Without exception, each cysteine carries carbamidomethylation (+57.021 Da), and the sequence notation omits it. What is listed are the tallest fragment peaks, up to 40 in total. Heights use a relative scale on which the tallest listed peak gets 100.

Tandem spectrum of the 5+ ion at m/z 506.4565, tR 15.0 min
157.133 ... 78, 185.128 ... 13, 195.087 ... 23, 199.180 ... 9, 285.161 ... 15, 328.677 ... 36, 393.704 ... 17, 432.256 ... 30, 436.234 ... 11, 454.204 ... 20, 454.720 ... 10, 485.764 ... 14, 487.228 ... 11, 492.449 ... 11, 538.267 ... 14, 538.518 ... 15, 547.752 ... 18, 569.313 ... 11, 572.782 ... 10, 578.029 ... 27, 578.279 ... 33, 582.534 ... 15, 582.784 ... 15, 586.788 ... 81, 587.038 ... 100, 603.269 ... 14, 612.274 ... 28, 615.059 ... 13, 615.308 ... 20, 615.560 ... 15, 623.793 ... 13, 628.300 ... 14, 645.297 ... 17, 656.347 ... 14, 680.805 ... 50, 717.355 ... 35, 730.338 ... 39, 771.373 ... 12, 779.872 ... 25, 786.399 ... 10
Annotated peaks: {"432.256": "y4", "569.313": "y5", "285.161": "y5++", "656.347": "y6", "328.677": "y6++", "771.373": "y7", "454.720": "y8++", "547.752": "y10++", "612.274": "y11++", "680.805": "y12++", "454.204": "y12+++", "730.338": "y13++", "487.228": "y13+++", "779.872": "y14++", "717.355": "y19+++", "185.128": "b2", "436.234": "b8++", "485.764": "b9++", "603.269": "y11-H2O++", "157.133": "a2", "195.087": "GH internal"}
Match: AIGHHIQNVVVHEGEHDSHGSIR
Assignment confidence: near certain, 99%
Calculated monoisotopic mass: 2527.2429 Da
Mass error: +1.3 ppm
Source protein: AT4G23670 protein (At4g23670, Q9SUR0)
Residues: 34-56
Precursor neutral mass: 2527.246 Da
Cleavage: one end was not made by the enzyme

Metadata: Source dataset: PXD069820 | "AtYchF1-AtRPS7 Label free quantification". In terms of species, the sample is from Arabidopsis thaliana. Sample conditions: material: whole seedlings; time: 11 days old. Proteins were cut into peptides with trypsin. How were the spectra acquired? On Orbitrap Fusion Lumos, using HCD.